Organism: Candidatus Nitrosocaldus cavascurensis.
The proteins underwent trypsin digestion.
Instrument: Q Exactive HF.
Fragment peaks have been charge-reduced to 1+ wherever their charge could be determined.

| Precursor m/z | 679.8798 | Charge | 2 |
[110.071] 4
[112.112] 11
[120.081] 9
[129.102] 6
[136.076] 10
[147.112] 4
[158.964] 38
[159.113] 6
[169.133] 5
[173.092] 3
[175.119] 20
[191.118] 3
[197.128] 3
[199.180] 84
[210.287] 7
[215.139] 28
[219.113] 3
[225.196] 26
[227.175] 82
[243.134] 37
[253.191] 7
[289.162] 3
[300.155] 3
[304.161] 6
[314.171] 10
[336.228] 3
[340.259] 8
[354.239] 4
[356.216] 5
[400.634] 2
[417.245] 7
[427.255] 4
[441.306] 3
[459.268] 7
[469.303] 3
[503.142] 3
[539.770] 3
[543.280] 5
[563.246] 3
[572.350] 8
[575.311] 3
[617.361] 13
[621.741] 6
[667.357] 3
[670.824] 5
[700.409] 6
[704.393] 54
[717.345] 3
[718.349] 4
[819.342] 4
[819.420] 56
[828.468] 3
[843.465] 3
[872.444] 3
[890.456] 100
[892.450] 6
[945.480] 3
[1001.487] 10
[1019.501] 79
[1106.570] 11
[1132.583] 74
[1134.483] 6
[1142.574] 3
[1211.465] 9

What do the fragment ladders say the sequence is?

The neutral mass of the precursor (m/z 679.8798, 2+) is 1357.745 Da.

y ladder as read from the C-terminus, with water plus a proton (19.018) as the base:
y1 175.119: +156.101 = R
y2 304.161: +129.042 = E
y3 417.245: +113.084 = L/I
y5 617.361: +200.116 = perhaps L/I + S, or T + V (order unknown)
y6 704.393: +87.032 = S
y7 819.420: +115.027 = D
y8 890.456: +71.036 = A
y9 1019.501: +129.045 = E
y10 1132.583: +113.082 = L/I
Gap from the last y ion to MH+: 226.17 = tentatively L/I + L/I

Here is the b series, read from the N-terminus and starting from a proton (1.007):
b2 227.175: +226.168 = tentatively L/I + L/I
b3 340.259: +113.084 = L/I
b4 469.303: +129.044 = E

Sequence with mass gaps: [226.168]LEADS[200.116]LER. L = Leu or Ile.

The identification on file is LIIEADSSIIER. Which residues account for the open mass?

226.168 = LI (calculated 226.168)
200.116 = SI (calculated 200.116)
Calculated mass 1357.745 Da; observed 1357.745 Da.

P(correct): 99%
Interpreted peaks: 175.119 = y1; 304.161 = y2; 417.245 = y3; 617.361 = y5; 704.393 = y6; 819.420 = y7; 890.456 = y8; 1019.501 = y9; 1132.583 = y10; 227.175 = b2; 340.259 = b3; 469.303 = b4; 872.444 = y8-H2O; 1001.487 = y9-H2O; 199.180 = a2; 441.306 = a4; 215.139 = int IE-CO; 243.134 = int IE; 314.171 = int IEA; 356.216 = int IIE; 427.255 = int IIEA